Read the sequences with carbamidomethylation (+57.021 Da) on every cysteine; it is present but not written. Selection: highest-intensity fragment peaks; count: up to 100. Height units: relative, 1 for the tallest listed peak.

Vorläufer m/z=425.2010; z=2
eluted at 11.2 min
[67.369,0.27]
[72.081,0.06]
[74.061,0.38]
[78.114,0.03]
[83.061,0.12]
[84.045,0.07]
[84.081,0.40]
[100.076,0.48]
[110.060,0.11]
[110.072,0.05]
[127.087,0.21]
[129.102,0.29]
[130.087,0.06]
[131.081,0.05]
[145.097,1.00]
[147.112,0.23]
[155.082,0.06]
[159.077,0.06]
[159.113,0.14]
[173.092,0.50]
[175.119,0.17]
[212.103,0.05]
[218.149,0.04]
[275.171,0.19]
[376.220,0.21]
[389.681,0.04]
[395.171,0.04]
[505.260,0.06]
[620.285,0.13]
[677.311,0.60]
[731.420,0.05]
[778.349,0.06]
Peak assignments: y1 +K 147.11; y2 +A 218.15; y3 +G 275.17; y4 +T 376.22; y5 +E 505.26; y6 +D 620.29; y7 +G 677.31; y8 +T 778.35; y8^2 389.68; b2 +AT 173.09; y1-H2O 129.10; y1-NH3 130.09; b2-H2O 155.08; b3-H2O 212.10; a2 145.10; TG-CO internal 131.08; TG internal 159.08; imm. T 74.06; imm. E-H2O 84.05; imm. K-NH3 84.08
Possible identities:
1) ATGDETGAK - 0.99
PTMs: none
Mass error: -0.2 ppm
Share of listed intensity explained: 72%
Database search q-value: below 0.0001
Protein: Small ribosomal subunit protein eS1 (RPS3A, P61247)
Species: Homo sapiens
Stretches of unproven order: none

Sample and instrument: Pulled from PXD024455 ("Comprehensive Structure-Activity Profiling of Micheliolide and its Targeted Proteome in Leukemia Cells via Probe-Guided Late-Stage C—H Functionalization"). Source organism: Homo sapiens. The enzyme used for digestion was trypsin. Instrument = Q Exactive Plus; fragmentation = HCD.